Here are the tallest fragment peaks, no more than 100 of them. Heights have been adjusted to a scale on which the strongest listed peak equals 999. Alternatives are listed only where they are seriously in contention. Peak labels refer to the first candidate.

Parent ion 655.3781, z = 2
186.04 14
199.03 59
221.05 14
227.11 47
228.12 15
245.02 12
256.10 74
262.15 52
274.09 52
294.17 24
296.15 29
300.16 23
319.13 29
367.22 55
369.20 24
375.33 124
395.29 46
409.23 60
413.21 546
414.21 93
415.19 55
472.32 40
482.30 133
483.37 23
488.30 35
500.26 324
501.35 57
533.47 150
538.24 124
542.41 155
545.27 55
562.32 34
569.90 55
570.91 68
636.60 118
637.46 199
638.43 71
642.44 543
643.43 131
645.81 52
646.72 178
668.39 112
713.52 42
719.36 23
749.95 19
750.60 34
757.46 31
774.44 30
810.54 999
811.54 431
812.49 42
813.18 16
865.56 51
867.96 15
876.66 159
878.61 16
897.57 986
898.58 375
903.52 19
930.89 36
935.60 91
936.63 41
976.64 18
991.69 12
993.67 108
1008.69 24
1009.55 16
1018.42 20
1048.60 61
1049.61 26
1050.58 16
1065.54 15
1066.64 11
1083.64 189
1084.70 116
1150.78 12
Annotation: y2+ +SR at 262.15, y3+ +I at 375.33, y4+ +I at 488.30, y5+ +G at 545.27, y6+ +P at 642.44, y7+ +A at 713.52, y8+ +P at 810.54, y9+ +S at 897.57, y10+ +E[+57.0215] at 1083.64, y10++ at 542.41, b2+ +LI at 227.11, b3+ +E[+57.0215] at 413.21, b4+ +S at 500.26, b6+ +PA at 668.39, b9+ +PGI at 935.60, b10+ +I at 1048.60, y10-H2O++ at 533.47, b3-H2O+ at 395.29, b4-H2O+ at 482.30, a4+ at 472.32, precursor-H2O++ at 646.72, b3+ iso1 at 414.21, b4-H2O+ iso1 at 483.37, b4+ iso1 at 501.35, y6+ iso1 at 643.43, y8+ iso1 at 811.54, y9+ iso1 at 898.58, b9+ iso1 at 936.63, b10+ iso1 at 1049.61, y10+ iso1 at 1084.70
Proposed peptide: LIE[+57.0215]SPAPGIISR
Estimated probability: 90%
Also possible: none in contention
Molecular formula: C58H100N16O18
Calculated mass: 1308.7402 Da
Backbone bonds with an ion: 9 of 11
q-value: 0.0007
Measured neutral mass: 1308.742 Da
Residues the ladder does not order: S11-R12

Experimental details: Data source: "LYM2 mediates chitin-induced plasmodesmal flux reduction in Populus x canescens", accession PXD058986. The sample was taken from Populus tremula x Populus alba. The sample: strain: INRA 717-1B4; material: leaf; extract: chitin bead affinity pull-down, SDS-PAGE gel slice in-gel tryptic digest. Proteolysis: trypsin. Data acquired on LTQ Orbitrap Velos. Expect fragment mass errors of up to 0.5 m/z.